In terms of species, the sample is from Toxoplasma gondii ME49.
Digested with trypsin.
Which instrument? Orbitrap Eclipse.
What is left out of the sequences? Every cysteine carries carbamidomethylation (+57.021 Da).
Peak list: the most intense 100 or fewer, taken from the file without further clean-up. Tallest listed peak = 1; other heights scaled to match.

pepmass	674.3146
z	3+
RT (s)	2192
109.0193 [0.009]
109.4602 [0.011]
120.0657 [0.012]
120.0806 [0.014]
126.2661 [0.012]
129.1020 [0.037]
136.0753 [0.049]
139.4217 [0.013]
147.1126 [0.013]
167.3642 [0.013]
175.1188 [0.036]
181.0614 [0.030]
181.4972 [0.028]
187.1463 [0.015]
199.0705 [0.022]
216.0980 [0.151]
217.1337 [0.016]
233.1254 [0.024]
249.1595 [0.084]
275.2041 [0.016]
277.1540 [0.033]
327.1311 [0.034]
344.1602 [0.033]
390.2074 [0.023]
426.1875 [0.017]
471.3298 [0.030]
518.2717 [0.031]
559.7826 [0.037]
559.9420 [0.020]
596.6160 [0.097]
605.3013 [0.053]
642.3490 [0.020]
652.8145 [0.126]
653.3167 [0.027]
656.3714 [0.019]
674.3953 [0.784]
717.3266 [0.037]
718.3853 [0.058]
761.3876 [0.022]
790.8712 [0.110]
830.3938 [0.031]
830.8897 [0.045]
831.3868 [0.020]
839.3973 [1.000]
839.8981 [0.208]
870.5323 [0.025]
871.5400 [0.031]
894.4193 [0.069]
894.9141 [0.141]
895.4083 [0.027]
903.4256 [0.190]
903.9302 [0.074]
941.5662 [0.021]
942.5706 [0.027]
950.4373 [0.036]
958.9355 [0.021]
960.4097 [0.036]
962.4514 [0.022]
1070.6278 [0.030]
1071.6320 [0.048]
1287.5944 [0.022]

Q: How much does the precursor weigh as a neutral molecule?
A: With 1.00728 as the proton mass, (m/z − 1.00728) × 3 = 2019.922 Da.

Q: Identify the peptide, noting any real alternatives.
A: SQQPFEGEREDISGAGTGR (prob. 0.99)

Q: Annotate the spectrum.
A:
120.08 → Imm-F
175.12 → y1
199.07 → b2-NH3
216.10 → b2
327.13 → b3-NH3
344.16 → b3
390.21 → y4
518.27 → y6
559.78 → y11++
605.30 → y7
652.81 → y13++
653.32 → y13++ M+1
717.33 → b6
718.39 → y8
790.87 → y15++
830.39 → y16-H2O++
830.89 → y16-NH3++
831.39 → y16-NH3++ M+1
839.40 → y16++
839.90 → y16++ M+1
894.42 → y17-H2O++
894.91 → y17-NH3++
895.41 → y17-NH3++ M+1
903.43 → y17++
903.93 → y17++ M+1
958.94 → y18-NH3++
962.45 → y10
1287.59 → y13-NH3

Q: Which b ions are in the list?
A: b2, b3 and b6.

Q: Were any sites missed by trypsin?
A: 1, on the C-terminal side of R9.

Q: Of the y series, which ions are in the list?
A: y1, y4, y6, y7, y8, y10, y11, y13, y15, y16 and y17.

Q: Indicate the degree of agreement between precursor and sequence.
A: Theory gives m/z 674.3155; the error is then -1.3 ppm.